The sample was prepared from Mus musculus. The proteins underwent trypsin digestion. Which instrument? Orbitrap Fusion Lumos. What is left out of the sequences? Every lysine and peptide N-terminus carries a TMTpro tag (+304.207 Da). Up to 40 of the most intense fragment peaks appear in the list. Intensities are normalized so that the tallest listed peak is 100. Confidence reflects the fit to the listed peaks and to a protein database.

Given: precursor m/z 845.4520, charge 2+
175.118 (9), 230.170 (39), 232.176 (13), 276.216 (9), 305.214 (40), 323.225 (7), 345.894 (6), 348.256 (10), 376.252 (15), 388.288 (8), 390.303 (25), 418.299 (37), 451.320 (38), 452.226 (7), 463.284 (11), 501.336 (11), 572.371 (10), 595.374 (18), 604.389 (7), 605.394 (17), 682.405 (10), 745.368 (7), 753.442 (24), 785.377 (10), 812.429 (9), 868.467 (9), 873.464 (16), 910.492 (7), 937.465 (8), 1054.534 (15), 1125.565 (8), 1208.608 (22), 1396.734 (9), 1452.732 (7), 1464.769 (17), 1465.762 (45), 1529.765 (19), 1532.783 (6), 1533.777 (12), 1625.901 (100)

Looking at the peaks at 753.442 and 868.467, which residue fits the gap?
Peak-to-peak difference 115.025; matches aspartate (D), residue mass 115.027.

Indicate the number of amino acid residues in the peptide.
The peptide is 11 residues long.

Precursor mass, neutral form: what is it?
Multiplying (m/z − 1.00728) by 2 gives a neutral mass of 1688.889 Da.

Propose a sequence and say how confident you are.
1) LM(+15.99)AGEDASGSK (prob. 99%)

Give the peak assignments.
305.214 is cleaved tag, 390.303 is a1, 418.299 is b1, 451.320 is y1, 501.336 is b2-CH4SO, 572.371 is b3-CH4SO, 595.374 is y3, 682.405 is y4, 753.442 is y5, 868.467 is y6, 873.464 is b6-CH4SO, 937.465 is b6, 1054.534 is y8, 1125.565 is y9, 1208.608 is y10-CH4SO

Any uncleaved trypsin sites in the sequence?
No missed sites.

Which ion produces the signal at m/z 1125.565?
The peak at m/z 1125.565 is the ion y9, which here means the last 9 residues (AGEDASGSK), charge 1+.

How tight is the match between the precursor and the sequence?
The error is -0.3 ppm, given a calculated m/z of 845.4523.

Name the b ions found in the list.
b1 and b6.